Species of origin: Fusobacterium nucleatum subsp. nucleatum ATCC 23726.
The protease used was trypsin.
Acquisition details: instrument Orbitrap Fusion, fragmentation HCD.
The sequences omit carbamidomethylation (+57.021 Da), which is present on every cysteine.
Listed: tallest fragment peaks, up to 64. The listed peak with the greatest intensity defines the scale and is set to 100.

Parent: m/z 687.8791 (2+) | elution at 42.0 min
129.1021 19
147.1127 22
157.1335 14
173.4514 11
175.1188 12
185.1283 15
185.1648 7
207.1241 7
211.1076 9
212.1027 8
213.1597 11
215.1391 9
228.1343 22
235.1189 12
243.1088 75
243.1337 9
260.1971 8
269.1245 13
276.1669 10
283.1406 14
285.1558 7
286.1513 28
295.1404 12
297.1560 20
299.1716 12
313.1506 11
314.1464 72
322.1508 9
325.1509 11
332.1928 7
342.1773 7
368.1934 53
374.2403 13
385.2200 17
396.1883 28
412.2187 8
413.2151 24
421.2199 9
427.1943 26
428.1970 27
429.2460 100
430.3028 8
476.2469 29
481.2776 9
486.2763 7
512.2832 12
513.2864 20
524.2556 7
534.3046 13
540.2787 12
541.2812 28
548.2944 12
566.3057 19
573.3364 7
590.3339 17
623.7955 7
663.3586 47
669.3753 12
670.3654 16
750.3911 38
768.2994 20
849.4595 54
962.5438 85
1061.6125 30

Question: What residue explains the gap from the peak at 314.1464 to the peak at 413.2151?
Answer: Gap: 99.0687 | Match: valine (V) | Residue mass: 99.0684

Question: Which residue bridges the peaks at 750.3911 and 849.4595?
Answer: Taking the difference yields 99.0684, in agreement with valine (V), residue mass 99.0684.

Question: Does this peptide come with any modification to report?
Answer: No reportable modification.

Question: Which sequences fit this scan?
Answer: AGNAVIVSPHPNAK [confident, 99%]

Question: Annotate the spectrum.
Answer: y(4) = 429.2460, y(9) = 962.5438, b(3) = 243.1088, b(4) = 314.1464, y(8) = 849.4595, y(6) = 663.3586, y(7) = 750.3911, y(10) = 1061.6125, a(4) = 286.1513, b(5)-NH3 = 396.1883, b(5) = 413.2151, y(1) = 147.1127, b(11)-H2O++ = 513.2864, y(1)-H2O = 129.1021, y(5) = 566.3057, a(5) = 385.2200, PNA internal = 283.1406, PH internal = 235.1189, VI internal = 213.1597, SPH internal = 322.1508, VSPH internal = 421.2199, PN internal = 212.1027, y(4)-NH3 = 412.2187, y(3) = 332.1928, PH-CO internal = 207.1241, VI-CO internal = 185.1648, GNAV internal = 342.1773, NAV internal = 285.1558